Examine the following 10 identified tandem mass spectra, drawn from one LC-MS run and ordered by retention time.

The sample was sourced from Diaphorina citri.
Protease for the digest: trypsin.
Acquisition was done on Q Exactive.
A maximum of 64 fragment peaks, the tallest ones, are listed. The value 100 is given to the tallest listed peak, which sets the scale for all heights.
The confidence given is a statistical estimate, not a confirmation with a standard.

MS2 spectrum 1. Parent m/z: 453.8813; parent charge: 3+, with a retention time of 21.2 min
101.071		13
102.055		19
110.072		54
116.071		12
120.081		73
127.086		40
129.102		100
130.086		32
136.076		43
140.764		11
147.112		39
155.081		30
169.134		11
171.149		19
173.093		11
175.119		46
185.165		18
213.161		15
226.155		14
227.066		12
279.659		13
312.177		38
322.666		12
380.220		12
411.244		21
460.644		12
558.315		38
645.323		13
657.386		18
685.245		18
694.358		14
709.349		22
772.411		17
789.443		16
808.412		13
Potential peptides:
* QDTNEDVFVHR [almost certain]
Peaks accounted for:
mz,ion
101.071,a1
102.055,Imm-E
110.072,Imm-H
120.081,Imm-F
175.119,y1
227.066,b2-NH3
279.659,y4++
312.177,y2
411.244,y3
558.315,y4
657.386,y5
685.245,b6-H2O
772.411,y6

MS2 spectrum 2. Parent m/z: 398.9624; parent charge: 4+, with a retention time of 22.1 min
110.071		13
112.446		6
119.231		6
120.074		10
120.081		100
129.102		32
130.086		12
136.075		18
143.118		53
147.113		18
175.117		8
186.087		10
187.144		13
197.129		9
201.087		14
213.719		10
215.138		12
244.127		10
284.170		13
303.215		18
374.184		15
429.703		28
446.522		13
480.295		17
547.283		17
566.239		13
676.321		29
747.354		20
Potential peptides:
* IKELSFQAEEDRK [highly likely]
Peaks accounted for:
mz,ion
120.081,Imm-F
129.102,y1-H2O
130.086,y1-NH3
147.113,y1
201.087,internal AE
303.215,y2
374.184,y6++
429.703,y7-NH3++
547.283,y4
676.321,y5
747.354,y6

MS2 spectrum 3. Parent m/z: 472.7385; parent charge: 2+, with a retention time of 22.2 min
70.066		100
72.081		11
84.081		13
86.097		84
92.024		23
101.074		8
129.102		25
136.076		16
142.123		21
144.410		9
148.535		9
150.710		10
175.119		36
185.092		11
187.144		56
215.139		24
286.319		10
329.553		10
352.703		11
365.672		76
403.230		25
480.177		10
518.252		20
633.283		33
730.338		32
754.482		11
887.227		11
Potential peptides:
* LTPDDIDR [almost certain]
Peaks accounted for:
mz,ion
70.066,Imm-P
86.097,Imm-L/I
175.119,y1
187.144,a2
215.139,b2
365.672,y6++
403.230,y3
518.252,y4
633.283,y5
730.338,y6

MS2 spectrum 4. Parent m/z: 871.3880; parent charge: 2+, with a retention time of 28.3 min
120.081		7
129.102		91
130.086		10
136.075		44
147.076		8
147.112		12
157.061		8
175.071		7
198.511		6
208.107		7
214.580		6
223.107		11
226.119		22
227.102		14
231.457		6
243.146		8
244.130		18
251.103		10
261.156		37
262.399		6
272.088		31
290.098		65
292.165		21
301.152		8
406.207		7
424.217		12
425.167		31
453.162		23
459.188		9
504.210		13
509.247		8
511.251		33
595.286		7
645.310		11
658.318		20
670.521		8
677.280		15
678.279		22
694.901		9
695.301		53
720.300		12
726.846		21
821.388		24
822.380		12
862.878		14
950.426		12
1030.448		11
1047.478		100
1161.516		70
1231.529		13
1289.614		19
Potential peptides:
* SSDYKNPEYFSYNK [almost certain]
Peaks accounted for:
mz,ion
120.081,Imm-F
129.102,y1-H2O
130.086,y1-NH3
136.075,Imm-Y
147.076,a2
147.112,y1
157.061,b2-H2O
175.071,b2
223.107,internal SY-CO
227.102,internal PE
243.146,y2-H2O
244.130,y2-NH3
251.103,internal SY
261.156,y2
272.088,b3-H2O
290.098,b3
292.165,internal YK
406.207,y3-H2O
424.217,y3
425.167,a4
453.162,b4
504.210,internal NPEY
511.251,y4
645.310,y10++
658.318,y5
678.279,b6-NH3
695.301,b6
726.846,y11++
821.388,y6
862.878,precursor-NH3++
950.426,y7
1030.448,y8-NH3
1047.478,y8
1161.516,y9
1231.529,b10
1289.614,y10

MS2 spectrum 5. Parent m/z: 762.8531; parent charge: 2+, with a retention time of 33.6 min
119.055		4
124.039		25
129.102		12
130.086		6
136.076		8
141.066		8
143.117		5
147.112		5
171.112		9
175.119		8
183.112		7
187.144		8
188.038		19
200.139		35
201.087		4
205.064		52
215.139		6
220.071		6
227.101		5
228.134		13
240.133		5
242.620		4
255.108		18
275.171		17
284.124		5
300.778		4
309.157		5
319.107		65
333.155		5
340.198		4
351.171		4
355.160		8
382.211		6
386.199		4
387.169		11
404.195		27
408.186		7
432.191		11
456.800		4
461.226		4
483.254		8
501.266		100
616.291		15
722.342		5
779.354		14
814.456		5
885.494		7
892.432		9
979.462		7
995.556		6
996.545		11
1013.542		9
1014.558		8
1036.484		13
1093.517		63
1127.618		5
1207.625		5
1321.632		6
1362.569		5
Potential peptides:
* GM(+15.99)NIGGSLYDPEGAK [almost certain]
Peaks accounted for:
mz,ion
129.102,y1-H2O
130.086,y1-NH3
136.076,Imm-Y
141.066,b2-CH4SO
143.117,internal IG-CO
147.112,y1
171.112,internal IG
200.139,y2-H2O
205.064,b2
227.101,internal PE
228.134,internal NI
255.108,b3-CH4SO
275.171,y3
284.124,internal PEG
319.107,b3
355.160,internal PEGA
386.199,y4-H2O
404.195,a4
432.191,b4
483.254,y5-H2O
501.266,y5
616.291,y6
779.354,y7
892.432,y8
979.462,y9
1036.484,y10
1093.517,y11

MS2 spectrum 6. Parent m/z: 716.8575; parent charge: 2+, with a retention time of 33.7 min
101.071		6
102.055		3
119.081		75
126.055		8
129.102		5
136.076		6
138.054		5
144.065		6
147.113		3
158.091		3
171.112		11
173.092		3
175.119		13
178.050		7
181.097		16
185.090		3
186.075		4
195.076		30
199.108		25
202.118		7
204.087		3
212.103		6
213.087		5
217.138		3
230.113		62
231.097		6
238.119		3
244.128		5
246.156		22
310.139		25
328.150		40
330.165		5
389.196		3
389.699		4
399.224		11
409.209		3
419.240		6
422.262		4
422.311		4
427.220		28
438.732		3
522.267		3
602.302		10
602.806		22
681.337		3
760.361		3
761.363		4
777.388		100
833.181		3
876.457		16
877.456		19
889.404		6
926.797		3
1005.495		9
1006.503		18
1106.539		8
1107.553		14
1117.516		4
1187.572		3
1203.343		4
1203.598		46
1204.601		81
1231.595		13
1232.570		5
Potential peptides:
* TQPTEVPSAFEAR [almost certain]
Peaks accounted for:
mz,ion
101.071,Imm-Q
102.055,Imm-E
158.091,y1-NH3
175.119,y1
202.118,a2
212.103,b2-H2O
213.087,b2-NH3
230.113,b2
246.156,y2
310.139,b3-NH3
328.150,internal PTE
330.165,internal TEV
389.196,y7++
427.220,internal PTEV
438.732,y8++
522.267,y4
602.302,y11++
760.361,y7-NH3
777.388,y7
876.457,y8
1005.495,y9
1106.539,y10
1203.598,y11

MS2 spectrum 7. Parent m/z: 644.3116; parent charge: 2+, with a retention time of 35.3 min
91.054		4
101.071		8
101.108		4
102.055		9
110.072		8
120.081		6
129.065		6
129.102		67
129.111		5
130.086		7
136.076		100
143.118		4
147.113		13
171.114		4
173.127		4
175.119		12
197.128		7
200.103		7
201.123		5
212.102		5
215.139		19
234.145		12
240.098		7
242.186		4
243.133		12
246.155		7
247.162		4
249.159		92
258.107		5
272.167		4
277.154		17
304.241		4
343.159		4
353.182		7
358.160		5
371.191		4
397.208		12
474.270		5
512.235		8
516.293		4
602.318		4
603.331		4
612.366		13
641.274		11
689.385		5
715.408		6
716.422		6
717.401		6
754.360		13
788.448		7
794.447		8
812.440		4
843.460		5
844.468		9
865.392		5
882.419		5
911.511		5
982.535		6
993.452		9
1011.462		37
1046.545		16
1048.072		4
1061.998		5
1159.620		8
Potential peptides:
* YIEQLEDYSK [almost certain]
Peaks accounted for:
mz,ion
101.071,Imm-Q
101.108,Imm-K
102.055,Imm-E
129.102,y1-H2O
130.086,y1-NH3
136.076,Imm-Y
147.113,y1
215.139,internal IE-CO
234.145,y2
240.098,internal EQ-H2O
243.133,internal IE
249.159,a2
258.107,internal EQ
277.154,b2
353.182,internal IEQ-H2O
358.160,internal LED
371.191,internal IEQ
397.208,y3
512.235,y4
641.274,y5
754.360,y6
865.392,y7-NH3
882.419,y7
993.452,y8-H2O
1011.462,y8

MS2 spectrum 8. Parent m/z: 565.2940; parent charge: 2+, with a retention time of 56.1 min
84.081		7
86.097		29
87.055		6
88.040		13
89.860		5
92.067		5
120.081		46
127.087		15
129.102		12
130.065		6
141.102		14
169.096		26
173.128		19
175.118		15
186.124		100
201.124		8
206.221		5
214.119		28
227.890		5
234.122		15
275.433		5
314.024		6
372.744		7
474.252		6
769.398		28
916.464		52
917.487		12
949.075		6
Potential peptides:
* NVFGFYLNR [highly likely]
Peaks accounted for:
mz,ion
86.097,Imm-L/I
87.055,a1
120.081,Imm-F
175.118,y1
186.124,a2
214.119,b2
769.398,y6
916.464,y7

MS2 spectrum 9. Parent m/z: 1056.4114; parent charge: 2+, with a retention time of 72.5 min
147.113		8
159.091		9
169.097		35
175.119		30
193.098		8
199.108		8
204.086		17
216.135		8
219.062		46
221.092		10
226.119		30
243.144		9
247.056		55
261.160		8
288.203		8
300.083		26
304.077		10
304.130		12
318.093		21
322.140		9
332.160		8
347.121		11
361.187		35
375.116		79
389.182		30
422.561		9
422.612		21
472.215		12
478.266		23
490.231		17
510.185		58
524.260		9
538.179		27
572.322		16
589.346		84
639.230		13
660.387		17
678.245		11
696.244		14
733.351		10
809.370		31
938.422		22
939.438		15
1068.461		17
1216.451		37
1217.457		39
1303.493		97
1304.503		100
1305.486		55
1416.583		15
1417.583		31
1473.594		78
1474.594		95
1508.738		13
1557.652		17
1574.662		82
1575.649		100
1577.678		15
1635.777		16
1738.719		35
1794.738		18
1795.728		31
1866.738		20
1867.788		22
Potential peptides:
* C(+45.99)PAGYTGLSC(+45.99)EEC(+45.99)APGFIR [almost certain]
Peaks accounted for:
mz,ion
169.097,internal PA
175.119,y1
193.098,internal GY-CO
219.062,a2
221.092,internal GY
226.119,internal PAG
247.056,b2
261.160,internal FI
288.203,y2
300.083,b3-H2O
304.130,internal GYT-H2O
318.093,b3
322.140,internal GYT
347.121,a4
375.116,b4
389.182,internal PAGY
490.231,internal PAGYT
510.185,a5
538.179,b5
572.322,y5-NH3
589.346,y5
639.230,b6
660.387,y6
678.245,b7-H2O
696.244,b7
809.370,y7
938.422,y8
1216.451,y10
1217.457,y10 isotope
1303.493,y11
1304.503,y11 isotope
1416.583,y12
1473.594,y13
1474.594,y13 isotope
1574.662,y14
1794.738,y16
1795.728,y16 isotope

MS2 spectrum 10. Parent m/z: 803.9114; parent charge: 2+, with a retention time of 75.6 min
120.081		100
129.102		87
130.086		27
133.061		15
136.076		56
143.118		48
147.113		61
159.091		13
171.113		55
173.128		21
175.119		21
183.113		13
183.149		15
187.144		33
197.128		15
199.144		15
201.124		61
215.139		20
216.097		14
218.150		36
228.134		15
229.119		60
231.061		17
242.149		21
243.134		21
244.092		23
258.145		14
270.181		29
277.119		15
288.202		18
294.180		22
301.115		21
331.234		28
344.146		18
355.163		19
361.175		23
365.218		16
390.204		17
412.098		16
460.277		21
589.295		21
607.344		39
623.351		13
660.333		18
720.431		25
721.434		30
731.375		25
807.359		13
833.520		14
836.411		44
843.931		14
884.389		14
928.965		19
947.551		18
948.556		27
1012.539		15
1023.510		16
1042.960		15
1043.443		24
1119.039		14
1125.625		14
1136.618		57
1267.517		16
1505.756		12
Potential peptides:
* IDDQGMNLLFELAK [almost certain]
Peaks accounted for:
mz,ion
120.081,Imm-F
129.102,y1-H2O
130.086,y1-NH3
147.113,y1
201.124,a2
218.150,y2
229.119,b2
301.115,internal DQG
331.234,y3
344.146,b3
390.204,internal LFE
460.277,y4
607.344,y5
720.431,y6
833.520,y7
947.551,y8